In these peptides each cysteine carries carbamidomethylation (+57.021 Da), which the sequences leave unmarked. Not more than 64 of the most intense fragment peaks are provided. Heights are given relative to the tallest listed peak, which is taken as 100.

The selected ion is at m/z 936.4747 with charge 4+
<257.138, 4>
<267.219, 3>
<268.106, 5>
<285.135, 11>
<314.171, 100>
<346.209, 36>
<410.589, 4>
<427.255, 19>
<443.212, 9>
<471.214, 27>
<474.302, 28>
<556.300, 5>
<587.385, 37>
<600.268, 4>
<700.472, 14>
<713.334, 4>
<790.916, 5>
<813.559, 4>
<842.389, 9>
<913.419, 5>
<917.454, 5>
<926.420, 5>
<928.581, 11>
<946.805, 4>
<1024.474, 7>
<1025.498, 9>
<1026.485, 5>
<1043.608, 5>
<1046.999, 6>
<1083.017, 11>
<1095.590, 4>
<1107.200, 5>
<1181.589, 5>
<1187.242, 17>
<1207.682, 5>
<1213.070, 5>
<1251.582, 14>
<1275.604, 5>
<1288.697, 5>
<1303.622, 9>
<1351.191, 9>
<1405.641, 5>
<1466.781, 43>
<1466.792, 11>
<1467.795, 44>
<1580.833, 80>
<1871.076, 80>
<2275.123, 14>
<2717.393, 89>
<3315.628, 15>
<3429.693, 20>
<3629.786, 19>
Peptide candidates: {"LAELEWFHPIQSSSASEHINPYYDDLLLKAQK": "good, 90%"}
Modified residues: none
Calculated mass: 3741.8679 Da
Error: +0.5 ppm
Intensity explained: 63%
Cleavages seen: 15 of 31
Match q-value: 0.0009
From protein: A-type ATP synthase subunit I (atpI, A0A060HN12)
Protein positions: 30-61
Taxon: Nitrososphaera viennensis
Measured neutral mass: 3741.870 Da
Labelled peaks: y3 at 346.21 | y4 at 474.30 | y5 at 587.39 | y6 at 700.47 | y7 at 813.56 | y8 at 928.58 | y9 at 1043.61 | y12 at 1466.79 | y13 at 1580.83 | y13^2 at 790.92 | y24 at 2717.39 | y29 at 3429.69 | y31 at 3629.79 | b3 at 314.17 | b4 at 427.26 | b5 at 556.30 | b8 at 1026.49 | b18^2 at 1025.50 | y20-NH3 at 2275.12 | y21-NH3^2 at 1181.59 | FH-CO internal at 257.14 | FH internal at 285.14 | AELE internal at 443.21 | WFH internal at 471.21

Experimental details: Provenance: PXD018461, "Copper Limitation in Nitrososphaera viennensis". The sample under study is from Nitrososphaera viennensis EN76. Conditions of this sample: strain: EN76; material: cells; treatment: copper limitation (TETA chelator); time: 13 days; extract: TRIzol protein extract. Digestion of the proteins employed trypsin. The instrument in this experiment was Q Exactive Plus. Processing: isotope clusters collapsed and converted to charge 1; other peaks left as measured.